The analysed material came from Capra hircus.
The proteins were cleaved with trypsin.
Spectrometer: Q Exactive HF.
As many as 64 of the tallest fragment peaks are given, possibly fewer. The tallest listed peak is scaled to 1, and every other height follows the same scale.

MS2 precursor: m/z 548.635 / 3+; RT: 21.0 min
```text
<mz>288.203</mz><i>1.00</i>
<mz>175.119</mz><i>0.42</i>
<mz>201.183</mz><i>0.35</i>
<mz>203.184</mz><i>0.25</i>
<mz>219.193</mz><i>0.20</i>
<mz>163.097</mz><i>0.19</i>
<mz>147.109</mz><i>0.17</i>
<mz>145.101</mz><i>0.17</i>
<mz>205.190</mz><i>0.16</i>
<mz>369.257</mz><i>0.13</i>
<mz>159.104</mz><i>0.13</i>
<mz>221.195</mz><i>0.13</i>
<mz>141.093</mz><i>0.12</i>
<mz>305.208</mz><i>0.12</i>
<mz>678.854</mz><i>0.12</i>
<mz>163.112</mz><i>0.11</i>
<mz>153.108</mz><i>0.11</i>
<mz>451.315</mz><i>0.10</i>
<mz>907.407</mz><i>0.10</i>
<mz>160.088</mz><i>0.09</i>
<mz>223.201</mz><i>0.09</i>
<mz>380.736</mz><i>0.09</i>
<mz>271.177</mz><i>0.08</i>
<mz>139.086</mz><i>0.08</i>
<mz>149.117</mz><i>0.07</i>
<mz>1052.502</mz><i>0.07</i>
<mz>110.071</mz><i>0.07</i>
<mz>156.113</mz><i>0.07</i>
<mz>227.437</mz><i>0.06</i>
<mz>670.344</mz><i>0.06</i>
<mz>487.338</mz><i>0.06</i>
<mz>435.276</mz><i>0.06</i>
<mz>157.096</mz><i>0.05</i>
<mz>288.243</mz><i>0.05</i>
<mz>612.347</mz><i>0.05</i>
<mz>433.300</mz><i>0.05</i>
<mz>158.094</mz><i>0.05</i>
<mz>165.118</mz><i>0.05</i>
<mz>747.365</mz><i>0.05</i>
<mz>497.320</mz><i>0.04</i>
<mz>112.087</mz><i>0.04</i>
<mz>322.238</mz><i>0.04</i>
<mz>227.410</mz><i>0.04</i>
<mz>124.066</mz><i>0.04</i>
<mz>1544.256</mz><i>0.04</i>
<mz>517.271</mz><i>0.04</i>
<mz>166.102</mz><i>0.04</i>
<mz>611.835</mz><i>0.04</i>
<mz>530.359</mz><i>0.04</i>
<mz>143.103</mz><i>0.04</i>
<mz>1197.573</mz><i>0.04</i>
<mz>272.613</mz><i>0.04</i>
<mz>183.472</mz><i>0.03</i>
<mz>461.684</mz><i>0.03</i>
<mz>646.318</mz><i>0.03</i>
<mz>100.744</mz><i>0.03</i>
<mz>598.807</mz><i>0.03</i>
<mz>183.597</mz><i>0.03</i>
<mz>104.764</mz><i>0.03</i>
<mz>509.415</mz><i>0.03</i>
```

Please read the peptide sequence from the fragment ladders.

Precursor: m/z 548.635; charge: 3+; neutral mass: 1642.883 Da.

y-ion ladder, read starting at the C-terminus, from H2O plus a proton (19.018):
y1 175.119: +156.101 = R
y2 288.203: +113.084 = L/I
y4 517.271: +229.068 = perhaps D + N (order unknown)
y5 646.318: +129.047 = E
y6 747.365: +101.047 = T
y7 907.407: +160.042 = C(+57.02)
Step from the final y ion to the whole peptide (MH+): 736.48 = K(+304.21) with the terminal +304.21

So far the sequence reads [iTRAQ8plex]-K[iTRAQ8plex]C[Carbamidomethyl]TE{229.068}LR, with masses in place of the unread parts. L = Leu or Ile.

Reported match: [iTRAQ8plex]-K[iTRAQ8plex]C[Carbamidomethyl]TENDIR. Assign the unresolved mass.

229.068 = ND (calculated 229.070)
Its calculated mass is 1642.892 Da, and the precursor gives 1642.883.

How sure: high
Labelled peaks: 288.203 [y2], 175.119 [y1], 369.257 [b1++], 678.854 [b6++], 907.407 [y7], 271.177 [y2-NH3], 670.344 [b6-NH3++], 612.347 [b5-H2O++], 158.094 [y1-NH3], 747.365 [y6], 112.087 [Imm-R-NH3], 517.271 [y4], 646.318 [y5]